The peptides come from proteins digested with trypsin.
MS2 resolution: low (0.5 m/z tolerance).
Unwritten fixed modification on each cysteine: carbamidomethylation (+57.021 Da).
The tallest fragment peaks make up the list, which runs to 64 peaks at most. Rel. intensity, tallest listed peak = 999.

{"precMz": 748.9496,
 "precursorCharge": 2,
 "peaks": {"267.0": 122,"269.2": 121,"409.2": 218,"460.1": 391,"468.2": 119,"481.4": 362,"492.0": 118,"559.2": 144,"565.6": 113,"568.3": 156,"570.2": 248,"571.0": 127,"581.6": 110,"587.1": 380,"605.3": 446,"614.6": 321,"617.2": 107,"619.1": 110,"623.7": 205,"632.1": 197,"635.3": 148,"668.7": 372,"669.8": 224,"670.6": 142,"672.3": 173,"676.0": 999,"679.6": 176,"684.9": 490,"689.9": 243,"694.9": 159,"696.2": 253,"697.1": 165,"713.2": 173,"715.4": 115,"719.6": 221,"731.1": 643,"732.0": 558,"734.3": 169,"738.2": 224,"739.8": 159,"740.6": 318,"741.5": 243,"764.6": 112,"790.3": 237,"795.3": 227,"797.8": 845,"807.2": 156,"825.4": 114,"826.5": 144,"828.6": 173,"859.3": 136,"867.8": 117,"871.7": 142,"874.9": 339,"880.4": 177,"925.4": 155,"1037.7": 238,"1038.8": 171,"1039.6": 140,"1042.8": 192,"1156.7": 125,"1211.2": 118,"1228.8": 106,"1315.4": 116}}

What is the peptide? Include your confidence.
KVNTLIRPDGQKK
Conf.: highly likely

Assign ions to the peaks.
460.1 y4
672.3 y6
676.0 b12^2 or y12-H2O^2
684.9 y12^2
825.4 b7
828.6 y7
1037.7 b9
1038.8 b9 iso1

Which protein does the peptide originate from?
Large ribosomal subunit protein uL23c (CHLRE_06g282500v5, A8J239), residues 114 to 126.

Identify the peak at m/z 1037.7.
The peak at m/z 1037.7 is assigned to b9, which represents the first 9 residues (KVNTLIRPD), charge 1+.

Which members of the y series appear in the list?
y4, y6, y7 and y12.